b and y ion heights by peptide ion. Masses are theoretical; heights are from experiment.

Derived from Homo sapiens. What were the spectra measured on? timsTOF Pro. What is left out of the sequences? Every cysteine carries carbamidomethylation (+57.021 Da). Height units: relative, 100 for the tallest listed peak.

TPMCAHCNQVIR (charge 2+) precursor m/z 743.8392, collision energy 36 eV
288.203;55 "y2"
330.148;27 "b3"
387.271;26 "y3"
490.179;35 "b4"
515.330;60 "y4"
561.216;32 "b5"
629.373;37 "y5"
698.275;39 "b6"
789.404;100 "y6"
858.306;22 "b7"
926.463;47 "y7"
997.500;59 "y8"
1100.407;15 "b9"
1157.530;20 "y9"
1199.475;26 "b10"
1288.571;26 "y10"
1312.560;6 "b11"

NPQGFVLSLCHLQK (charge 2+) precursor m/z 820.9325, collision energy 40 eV
212.103;28 "b2"
275.171;12 "y2"
340.162;100 "b3"
388.255;58 "y3"
397.183;48 "b4"
525.314;49 "y4"
544.251;33 "b5"
643.320;64 "b6"
685.345;39 "y5"
756.404;81 "b7"
798.429;33 "y6"
843.436;41 "b8"
885.461;33 "y7"
998.545;27 "y8"
1097.614;13 "y9"
1244.682;13 "y10"
1301.703;69 "y11"
1429.762;13 "y12"

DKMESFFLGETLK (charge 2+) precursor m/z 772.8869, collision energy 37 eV
244.129;57 "b2"
361.245;62 "y3"
375.170;31 "b3"
490.287;56 "y4"
504.212;44 "b4"
547.309;100 "y5"
591.244;32 "b5"
660.393;64 "y6"
738.313;22 "b6"
807.461;53 "y7"
954.529;58 "y8"
1041.562;68 "y9"
1055.487;11 "b9"
1170.604;22 "y10"
1301.645;13 "y11"

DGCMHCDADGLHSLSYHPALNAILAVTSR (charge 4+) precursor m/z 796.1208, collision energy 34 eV
333.086;25 "b3"
363.199;32 "y3"
462.267;53 "y4"
529.322;46 "y10(2+)"
533.304;43 "y5"
601.186;43 "b5"
613.367;100 "y12(2+)"
646.388;12 "y6"
681.896;42 "y13(2+)"
685.240;27 "b12(2+)"
728.756;68 "b13(2+)"
759.472;33 "y7"
761.216;47 "b6"
785.298;37 "b14(2+)"
828.814;11 "b15(2+)"
830.509;11 "y8"
876.243;45 "b7"
907.002;24 "y17(2+)"
910.345;38 "b16(2+)"
944.552;11 "y9"
978.875;34 "b17(2+)"
1057.636;25 "y10"
1062.307;46 "b9"
1119.329;14 "b10"
1119.462;34 "b20(2+)"
1128.674;28 "y11"
1268.544;28 "b23(2+)"

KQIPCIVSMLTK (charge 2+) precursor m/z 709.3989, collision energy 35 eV
257.161;40 "b2"
361.245;55 "y3"
370.245;100 "b3"
467.298;24 "b4"
492.285;24 "y4"
579.317;82 "y5"
627.328;11 "b5"
678.385;32 "y6"
740.412;73 "b6"
791.470;43 "y7"
926.513;69 "b8"
951.500;32 "y8"
1048.553;53 "y9"
1161.637;61 "y10"
1170.637;11 "b10"
1289.696;13 "y11"

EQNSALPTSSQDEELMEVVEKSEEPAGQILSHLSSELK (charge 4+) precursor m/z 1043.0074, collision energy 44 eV
258.108;70 "b2"
372.151;42 "b3"
476.271;42 "y4"
507.285;46 "y9(2+)"
530.221;48 "b5"
563.827;24 "y10(2+)"
643.305;100 "b6"
740.357;25 "b7"
740.412;25 "y14(2+)"
813.446;41 "y7"
900.479;26 "y8"
912.971;51 "y17(2+)"
977.018;45 "y18(2+)"
1013.563;40 "y9"
1091.073;25 "y20(2+)"
1140.608;13 "y21(2+)"
1205.129;11 "y22(2+)"
1258.555;30 "b12"

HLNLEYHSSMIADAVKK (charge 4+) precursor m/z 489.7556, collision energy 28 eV
223.160;28 "y4(2+)"
251.150;18 "b2"
275.208;33 "y2"
365.193;26 "b3"
374.276;43 "y3"
438.255;5 "y8(2+)"
445.313;6 "y4"
454.225;65 "b7(2+)"
478.277;23 "b4"
481.771;13 "y9(2+)"
497.741;32 "b8(2+)"
541.257;100 "b9(2+)"
560.340;57 "y5"
593.816;21 "y11(2+)"
606.777;21 "b10(2+)"
607.320;25 "b5"
631.377;40 "y6"
663.319;42 "b11(2+)"
739.869;24 "y13(2+)"
744.461;13 "y7"
770.383;34 "b6"
907.442;10 "b7"
1081.506;10 "b9"